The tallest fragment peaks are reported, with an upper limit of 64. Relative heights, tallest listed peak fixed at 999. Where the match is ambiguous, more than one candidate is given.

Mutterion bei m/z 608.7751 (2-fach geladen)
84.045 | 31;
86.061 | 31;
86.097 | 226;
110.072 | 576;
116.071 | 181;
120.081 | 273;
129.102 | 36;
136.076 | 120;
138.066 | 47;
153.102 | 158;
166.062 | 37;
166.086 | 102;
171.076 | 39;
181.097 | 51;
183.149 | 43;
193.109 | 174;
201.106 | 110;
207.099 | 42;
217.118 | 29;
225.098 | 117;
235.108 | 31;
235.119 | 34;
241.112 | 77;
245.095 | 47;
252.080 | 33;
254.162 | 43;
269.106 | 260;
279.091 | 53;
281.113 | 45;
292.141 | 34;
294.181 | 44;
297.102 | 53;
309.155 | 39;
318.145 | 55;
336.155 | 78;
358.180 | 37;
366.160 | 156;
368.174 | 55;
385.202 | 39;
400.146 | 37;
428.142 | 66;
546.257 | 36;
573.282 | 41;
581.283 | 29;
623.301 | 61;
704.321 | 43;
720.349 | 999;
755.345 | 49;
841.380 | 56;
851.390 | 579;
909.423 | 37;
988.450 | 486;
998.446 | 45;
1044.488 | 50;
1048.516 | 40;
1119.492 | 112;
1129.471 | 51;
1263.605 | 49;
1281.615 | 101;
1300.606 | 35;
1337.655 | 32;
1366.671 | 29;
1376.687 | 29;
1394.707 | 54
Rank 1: PMHMPRM[Oxidation]PGF
Confidence: more likely than not
Other possibilities: PMHMPRMP[Oxidation]GF, less likely
Localization is not certain.
Organism: Homo sapiens
Neutral mass: 1215.536 Da
Fragment annotation (top candidate): 110.07 -> imm. H | 120.08 -> imm. F | 166.09 -> y1 | 201.11 -> a2 | 241.11 -> internal MH-CO | 245.10 -> internal M[Oxidation]P | 254.16 -> internal PR | 269.11 -> internal MH | 366.16 -> b3 | 385.20 -> internal MPR | 400.15 -> internal MHM | 623.30 -> y5 | 720.35 -> y6 | 851.39 -> y7 | 988.45 -> y8 | 1119.49 -> y9

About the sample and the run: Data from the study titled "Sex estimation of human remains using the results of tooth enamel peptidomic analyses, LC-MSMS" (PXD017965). The sample is from Homo sapiens. Experimental condition: material: tooth enamel (archaeological remains). Take into account that no protease digestion was applied to these peptides. Instrument of acquisition: Q Exactive.